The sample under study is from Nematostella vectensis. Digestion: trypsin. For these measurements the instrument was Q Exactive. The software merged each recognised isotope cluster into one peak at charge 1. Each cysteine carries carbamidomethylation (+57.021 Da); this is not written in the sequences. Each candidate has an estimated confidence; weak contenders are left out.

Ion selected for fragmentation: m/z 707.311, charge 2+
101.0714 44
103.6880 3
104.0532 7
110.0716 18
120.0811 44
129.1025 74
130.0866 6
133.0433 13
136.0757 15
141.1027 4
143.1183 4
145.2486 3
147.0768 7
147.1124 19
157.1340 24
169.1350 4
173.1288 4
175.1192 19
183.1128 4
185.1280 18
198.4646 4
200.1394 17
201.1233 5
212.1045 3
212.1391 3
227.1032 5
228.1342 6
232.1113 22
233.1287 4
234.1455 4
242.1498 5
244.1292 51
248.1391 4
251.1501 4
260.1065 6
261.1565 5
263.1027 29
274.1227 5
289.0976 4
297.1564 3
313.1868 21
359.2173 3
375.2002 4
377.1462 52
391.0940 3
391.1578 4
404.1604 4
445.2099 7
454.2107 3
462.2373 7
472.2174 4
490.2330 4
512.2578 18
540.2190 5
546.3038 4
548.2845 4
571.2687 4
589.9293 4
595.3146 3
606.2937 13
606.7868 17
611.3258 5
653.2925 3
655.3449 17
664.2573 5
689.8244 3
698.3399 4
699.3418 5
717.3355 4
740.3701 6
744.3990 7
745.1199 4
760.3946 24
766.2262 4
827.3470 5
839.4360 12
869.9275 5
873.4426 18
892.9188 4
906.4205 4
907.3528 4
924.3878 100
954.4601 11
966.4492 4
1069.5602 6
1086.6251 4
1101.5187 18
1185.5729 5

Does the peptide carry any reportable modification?
No, none to report.

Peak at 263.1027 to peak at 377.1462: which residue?
With a residue mass of 114.0429, asparagine (N) matches the gap of 114.0435.

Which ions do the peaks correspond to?
924.39: y_7 | 129.10: y_1-H2O | 377.15: b_3 | 244.13: y_2-NH3 | 120.08: imm F | 263.10: b_2 | 147.11: y_1 | 136.08: imm Y | 133.04: imm C(cam) | 462.24: a_4 | 130.09: y_1-NH3 | 261.16: y_2 | 827.35: y_6 | 404.16: y_3-NH3 | 490.23: b_4 | 907.35: y_7-NH3 | 472.22: b_4-H2O

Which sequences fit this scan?
  FDNIPYNECNK, 0.98